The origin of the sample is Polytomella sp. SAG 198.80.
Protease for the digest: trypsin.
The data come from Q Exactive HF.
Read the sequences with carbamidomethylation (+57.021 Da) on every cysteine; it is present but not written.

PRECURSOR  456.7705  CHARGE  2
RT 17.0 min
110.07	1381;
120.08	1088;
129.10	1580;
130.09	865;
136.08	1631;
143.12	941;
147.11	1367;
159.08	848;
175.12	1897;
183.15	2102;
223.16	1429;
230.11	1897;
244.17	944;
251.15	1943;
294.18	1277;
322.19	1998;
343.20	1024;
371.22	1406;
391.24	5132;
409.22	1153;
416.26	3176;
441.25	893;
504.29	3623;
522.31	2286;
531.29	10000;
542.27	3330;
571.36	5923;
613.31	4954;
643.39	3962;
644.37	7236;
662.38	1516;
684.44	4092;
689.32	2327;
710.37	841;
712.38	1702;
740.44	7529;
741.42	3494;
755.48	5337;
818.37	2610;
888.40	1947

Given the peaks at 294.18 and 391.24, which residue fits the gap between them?
The match is proline (P): gap 97.06, residue mass 97.05.

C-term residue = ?
Lysine, i.e. K.

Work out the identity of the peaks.
110.07 → imm(H)
120.08 → imm(F)
129.10 → y1-H2O
130.09 → y1-NH3
147.11 → y1
223.16 → a2
251.15 → b2
294.18 → y2
322.19 → b3
391.24 → y3
409.22 → b4
504.29 → b5-H2O
522.31 → b5
644.37 → y6-H2O
662.38 → y6

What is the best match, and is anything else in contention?
HLASIPFK (confidence 99%)

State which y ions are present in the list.
y1, y2, y3 and y6.

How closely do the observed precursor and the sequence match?
Calculated m/z 456.7687 implies an error of +3.9 ppm.

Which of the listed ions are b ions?
b2, b3, b4 and b5.

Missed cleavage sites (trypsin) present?
No site was missed.